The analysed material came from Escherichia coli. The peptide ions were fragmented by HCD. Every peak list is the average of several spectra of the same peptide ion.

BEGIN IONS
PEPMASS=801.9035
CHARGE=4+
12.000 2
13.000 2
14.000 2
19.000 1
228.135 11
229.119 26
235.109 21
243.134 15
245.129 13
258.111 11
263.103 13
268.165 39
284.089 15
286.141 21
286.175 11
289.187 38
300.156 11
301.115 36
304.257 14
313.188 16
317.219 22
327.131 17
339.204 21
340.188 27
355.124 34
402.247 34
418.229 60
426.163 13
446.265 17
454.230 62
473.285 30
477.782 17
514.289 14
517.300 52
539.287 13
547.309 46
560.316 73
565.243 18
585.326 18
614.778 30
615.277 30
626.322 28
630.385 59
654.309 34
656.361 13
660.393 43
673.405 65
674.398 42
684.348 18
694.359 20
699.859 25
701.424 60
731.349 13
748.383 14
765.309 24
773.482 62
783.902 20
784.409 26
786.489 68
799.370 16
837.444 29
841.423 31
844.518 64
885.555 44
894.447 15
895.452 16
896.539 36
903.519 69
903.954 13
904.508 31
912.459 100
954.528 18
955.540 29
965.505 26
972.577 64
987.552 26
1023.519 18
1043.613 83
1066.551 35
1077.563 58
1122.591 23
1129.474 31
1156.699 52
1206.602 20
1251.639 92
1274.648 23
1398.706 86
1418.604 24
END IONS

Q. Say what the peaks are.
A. b2 at 229.119 | int(PAV) at 268.165 | b3 at 286.141 | int(TAL) at 286.175 | y3 at 289.187 | int(VEA) at 300.156 | int(PAVA) at 339.204 | int(PLE) at 340.188 | y4 at 418.229 | int(PAVAD) at 454.230 | y5 at 517.300 | y10²⁺ at 539.287 | b12²⁺ at 626.322 | y6 at 630.385 | b7 at 694.359 | b13²⁺ at 699.859 | y7 at 701.424 | b14²⁺ at 748.383 | b15²⁺ at 783.902 | b15²⁺ 13C at 784.409 | b8 at 841.423 | b9-H2O at 894.447 | b9-H2O 13C at 895.452 | y9 at 903.519 | y17²⁺ at 903.954 | y9 13C at 904.508 | b9 at 912.459 | y10 at 1077.563 | b11 at 1122.591 | y11 at 1206.602 | b12 at 1251.639 | b13 at 1398.706

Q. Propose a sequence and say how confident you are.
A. LDGASLHFAPLEFPAVADFEC(pam)TTALVEAAK (very strong, 99%)

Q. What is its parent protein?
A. Uridine phosphorylase (udp, P12758), residues 116 to 145.